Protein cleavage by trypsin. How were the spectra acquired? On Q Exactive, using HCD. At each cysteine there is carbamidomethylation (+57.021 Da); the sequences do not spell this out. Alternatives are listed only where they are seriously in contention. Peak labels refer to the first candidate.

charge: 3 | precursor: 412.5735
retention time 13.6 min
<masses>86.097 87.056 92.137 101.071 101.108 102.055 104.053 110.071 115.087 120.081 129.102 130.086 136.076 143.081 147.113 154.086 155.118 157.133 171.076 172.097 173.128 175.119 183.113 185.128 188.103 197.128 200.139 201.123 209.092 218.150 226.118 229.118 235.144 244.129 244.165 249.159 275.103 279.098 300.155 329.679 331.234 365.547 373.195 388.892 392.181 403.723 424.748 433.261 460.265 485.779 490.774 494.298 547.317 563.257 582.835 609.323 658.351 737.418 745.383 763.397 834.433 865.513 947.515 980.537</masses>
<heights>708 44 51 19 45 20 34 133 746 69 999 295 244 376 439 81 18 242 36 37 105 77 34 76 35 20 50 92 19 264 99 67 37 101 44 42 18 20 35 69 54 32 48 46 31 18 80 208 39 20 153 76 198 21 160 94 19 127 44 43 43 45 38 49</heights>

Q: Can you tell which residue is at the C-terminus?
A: Lysine [K].

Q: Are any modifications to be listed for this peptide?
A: No, none to report.

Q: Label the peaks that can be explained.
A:
- y1 +K, 147.11
- y2 +A, 218.15
- y3 +L, 331.23
- y4 +Y, 494.30
- y5 +D, 609.32
- y6 +K, 737.42
- y7 +K, 865.51
- y7²⁺, 433.26
- y8 +D, 980.54
- y8²⁺, 490.77
- y9²⁺ +L, 547.32
- y10²⁺ +A, 582.84
- y10³⁺, 388.89
- b2 +AA, 143.08
- y1-H2O, 129.10
- y1-NH3, 130.09
- y2-H2O, 200.14
- y2-NH3, 201.12
- y7-NH3²⁺, 424.75
- a2, 115.09
- AL-CO internal, 157.13
- AL internal, 185.13
- LD internal, 229.12
- DK internal, 244.13
- DY internal, 279.10
- ALD internal, 300.16
- DYL internal, 392.18
- Imm-L/I, 86.10
- Imm-K, 101.11
- Imm-Y, 136.08

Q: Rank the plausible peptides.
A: AALDKKDYLAK
Certainty: very high, 99%
Lower-ranked matches: none close